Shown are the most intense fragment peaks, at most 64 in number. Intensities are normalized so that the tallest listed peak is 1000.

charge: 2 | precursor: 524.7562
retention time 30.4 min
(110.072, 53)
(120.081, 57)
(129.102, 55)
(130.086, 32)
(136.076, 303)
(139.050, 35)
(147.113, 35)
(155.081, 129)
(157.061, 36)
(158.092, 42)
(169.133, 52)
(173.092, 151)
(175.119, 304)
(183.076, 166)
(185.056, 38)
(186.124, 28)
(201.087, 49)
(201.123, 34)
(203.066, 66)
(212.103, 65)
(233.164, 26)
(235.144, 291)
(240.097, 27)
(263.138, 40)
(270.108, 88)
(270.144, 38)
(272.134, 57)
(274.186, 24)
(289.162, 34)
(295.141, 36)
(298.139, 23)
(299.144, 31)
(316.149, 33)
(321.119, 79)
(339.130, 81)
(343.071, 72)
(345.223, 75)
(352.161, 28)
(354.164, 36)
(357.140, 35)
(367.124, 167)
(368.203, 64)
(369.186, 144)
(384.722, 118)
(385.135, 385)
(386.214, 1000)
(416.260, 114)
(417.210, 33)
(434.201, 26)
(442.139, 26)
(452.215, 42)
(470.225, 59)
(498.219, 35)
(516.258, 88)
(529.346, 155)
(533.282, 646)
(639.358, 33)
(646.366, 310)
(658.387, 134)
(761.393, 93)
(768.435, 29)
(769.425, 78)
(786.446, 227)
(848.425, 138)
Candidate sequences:
* EASDLFPNR (prob. 0.99)
PTMs: none; Chemical formula: C45H69N13O16; Calculated monoisotopic mass: 1047.4985 Da; Share of listed intensity explained: 58%; Cleavages seen: 7 of 8; Protein: Mesoderm induction early response protein 2 (MIER2, Q8N344); Position in protein: 154-162; Precursor neutral mass: 1047.498 Da; Residues the ladder does not order: E1-A2
Fragment annotation:
(110.072, 53) ?
(120.081, 57) imm F
(129.102, 55) ?
(130.086, 32) ?
(136.076, 303) ?
(139.050, 35) ?
(147.113, 35) ?
(155.081, 129) ?
(157.061, 36) ?
(158.092, 42) y1-NH3
(169.133, 52) ?
(173.092, 151) a2
(175.119, 304) y1
(183.076, 166) b2-H2O
(185.056, 38) int(SD-H2O)
(186.124, 28) ?
(201.087, 49) b2
(201.123, 34) ?
(203.066, 66) int(SD)
(212.103, 65) int(PN)
(233.164, 26) ?
(235.144, 291) ?
(240.097, 27) ?
(263.138, 40) ?
(270.108, 88) b3-H2O
(270.144, 38) ?
(272.134, 57) y2-NH3
(274.186, 24) ?
(289.162, 34) y2
(295.141, 36) ?
(298.139, 23) int(SDL-H2O)
(299.144, 31) ?
(316.149, 33) int(SDL)
(321.119, 79) ?
(339.130, 81) ?
(343.071, 72) ?
(345.223, 75) ?
(352.161, 28) ?
(354.164, 36) ?
(357.140, 35) ?
(367.124, 167) ?
(368.203, 64) y3-H2O
(369.186, 144) y3-NH3
(384.722, 118) ?
(385.135, 385) b4-H2O
(386.214, 1000) y3
(416.260, 114) ?
(417.210, 33) ?
(434.201, 26) ?
(442.139, 26) ?
(452.215, 42) ?
(470.225, 59) ?
(498.219, 35) b5-H2O
(516.258, 88) y4-NH3
(529.346, 155) ?
(533.282, 646) y4
(639.358, 33) ?
(646.366, 310) y5
(658.387, 134) ?
(761.393, 93) y6
(768.435, 29) ?
(769.425, 78) ?
(786.446, 227) ?
(848.425, 138) y7

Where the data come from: Source species: Homo sapiens. Fragmentation used: HCD.